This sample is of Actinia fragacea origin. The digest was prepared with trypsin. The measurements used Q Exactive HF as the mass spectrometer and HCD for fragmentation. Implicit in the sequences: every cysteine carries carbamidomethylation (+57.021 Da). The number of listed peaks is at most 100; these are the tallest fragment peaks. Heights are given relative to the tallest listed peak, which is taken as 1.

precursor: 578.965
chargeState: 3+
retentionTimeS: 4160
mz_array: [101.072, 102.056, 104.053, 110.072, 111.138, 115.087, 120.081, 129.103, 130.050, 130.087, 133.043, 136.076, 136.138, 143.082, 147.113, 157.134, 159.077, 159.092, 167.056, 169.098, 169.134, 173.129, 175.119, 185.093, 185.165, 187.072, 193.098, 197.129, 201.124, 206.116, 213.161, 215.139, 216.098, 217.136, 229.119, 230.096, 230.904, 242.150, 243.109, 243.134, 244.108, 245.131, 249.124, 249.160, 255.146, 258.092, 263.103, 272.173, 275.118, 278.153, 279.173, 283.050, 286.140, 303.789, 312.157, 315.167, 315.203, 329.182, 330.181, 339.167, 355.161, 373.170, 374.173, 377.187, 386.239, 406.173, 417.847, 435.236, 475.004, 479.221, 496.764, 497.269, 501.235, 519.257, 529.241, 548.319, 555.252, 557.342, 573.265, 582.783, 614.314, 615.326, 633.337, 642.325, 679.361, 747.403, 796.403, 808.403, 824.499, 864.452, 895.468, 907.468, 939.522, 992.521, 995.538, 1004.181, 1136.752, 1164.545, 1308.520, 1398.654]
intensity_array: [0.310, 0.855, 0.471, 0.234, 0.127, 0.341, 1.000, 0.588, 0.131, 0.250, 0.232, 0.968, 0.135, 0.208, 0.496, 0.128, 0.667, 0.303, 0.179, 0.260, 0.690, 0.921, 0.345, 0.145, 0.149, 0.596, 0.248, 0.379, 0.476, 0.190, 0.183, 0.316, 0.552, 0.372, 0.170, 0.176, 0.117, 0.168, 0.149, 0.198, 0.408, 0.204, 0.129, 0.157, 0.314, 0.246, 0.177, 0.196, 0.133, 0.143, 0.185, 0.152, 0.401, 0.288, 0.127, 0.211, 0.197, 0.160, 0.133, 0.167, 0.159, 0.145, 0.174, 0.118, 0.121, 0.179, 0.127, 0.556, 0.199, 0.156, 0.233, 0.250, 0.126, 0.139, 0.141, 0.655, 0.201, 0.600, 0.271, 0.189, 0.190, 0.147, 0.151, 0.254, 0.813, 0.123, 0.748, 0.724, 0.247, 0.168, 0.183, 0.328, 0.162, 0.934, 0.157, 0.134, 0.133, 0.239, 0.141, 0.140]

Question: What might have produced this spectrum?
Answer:
#1 DAVSQLEPVYNQLMK, confident

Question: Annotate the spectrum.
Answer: {"imm(Y)": 136.076, "y8": 992.521, "imm(E)": 102.056, "y6": 796.403, "a2": 159.077, "b2": 187.072, "y1-H2O": 129.103, "y1": 147.113, "imm(M)": 104.053, "b3": 286.140, "imm(Q)": 101.072, "y1-NH3": 130.087, "y8++ isotope": 497.269, "y8++": 496.764, "internal VSQ": 315.167, "b6": 614.314, "y7": 895.468, "internal YNQ": 406.173, "internal SQL": 329.182, "b4-H2O": 355.161, "y5": 633.337, "b4": 373.170, "y2": 278.153, "internal YNQL": 519.257, "b5": 501.235}